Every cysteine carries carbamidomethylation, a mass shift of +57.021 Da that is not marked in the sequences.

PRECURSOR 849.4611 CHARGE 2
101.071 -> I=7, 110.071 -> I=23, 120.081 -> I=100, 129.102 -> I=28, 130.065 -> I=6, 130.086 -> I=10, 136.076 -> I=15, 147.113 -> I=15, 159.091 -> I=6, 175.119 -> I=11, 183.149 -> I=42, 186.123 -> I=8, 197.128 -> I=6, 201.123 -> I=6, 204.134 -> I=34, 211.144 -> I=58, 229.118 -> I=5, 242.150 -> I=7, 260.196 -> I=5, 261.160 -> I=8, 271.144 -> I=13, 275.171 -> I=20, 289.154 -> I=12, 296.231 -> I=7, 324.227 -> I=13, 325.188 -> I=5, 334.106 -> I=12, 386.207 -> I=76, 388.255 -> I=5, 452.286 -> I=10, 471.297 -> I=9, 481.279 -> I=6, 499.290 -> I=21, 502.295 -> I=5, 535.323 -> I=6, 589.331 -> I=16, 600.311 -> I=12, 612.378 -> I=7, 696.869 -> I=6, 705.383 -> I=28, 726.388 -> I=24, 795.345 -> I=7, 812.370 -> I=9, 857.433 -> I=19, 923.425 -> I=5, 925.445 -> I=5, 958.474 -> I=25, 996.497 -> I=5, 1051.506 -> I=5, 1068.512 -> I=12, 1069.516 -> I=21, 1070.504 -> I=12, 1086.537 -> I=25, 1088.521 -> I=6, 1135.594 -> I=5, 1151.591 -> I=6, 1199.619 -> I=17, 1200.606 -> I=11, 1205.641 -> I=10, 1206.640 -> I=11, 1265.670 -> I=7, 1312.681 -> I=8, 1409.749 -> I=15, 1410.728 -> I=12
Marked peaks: 101.071 is immonium Q, 110.071 is immonium H, 120.081 is immonium F, 129.102 is y1-H2O, 130.086 is y1-NH3, 147.113 is y1, 183.149 is int. PL-CO, 186.123 is y2-H2O, 204.134 is y2, 211.144 is int. PL, 242.150 is int. IQ, 261.160 is a2, 271.144 is b2-H2O, 275.171 is y3, 289.154 is b2, 324.227 is int. PLI, 386.207 is b3, 388.255 is y4, 452.286 is int. PLIQ, 471.297 is a4, 481.279 is b4-H2O, 499.290 is b4, 502.295 is y5, 589.331 is y6, 600.311 is y11++, 612.378 is b5, 696.869 is y13-NH3++, 705.383 is y13++, 726.388 is y7, 857.433 is y8, 958.474 is y9, 1068.512 is y10-H2O, 1069.516 is y10-NH3, 1086.537 is y10, 1199.619 is y11, 1409.749 is y13
ID: [Formyl]-LFPLIQTMHSNLAGK
Chance of being right: 90%
Mods: formylation on the N-terminus
Molecular formula: C77H124N20O21S
Monoisotopic mass: 1696.8971 Da
Error: +6.2 ppm
Share of listed intensity explained: 78%
Bonds covered: 13 of 14
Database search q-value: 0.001
Source protein: Polyadenylate-binding protein 4 (PABPC4, Q13310)
Residues: 575-589
Neutral mass: 1696.908 Da
Residues whose order the peaks leave open: L1-F2

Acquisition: Sample source (organism): Homo sapiens. The sample: strain: VCaP; material: prostate cancer cell line. Protease for the digest: trypsin. Instrument and fragmentation method: Q Exactive Plus, HCD.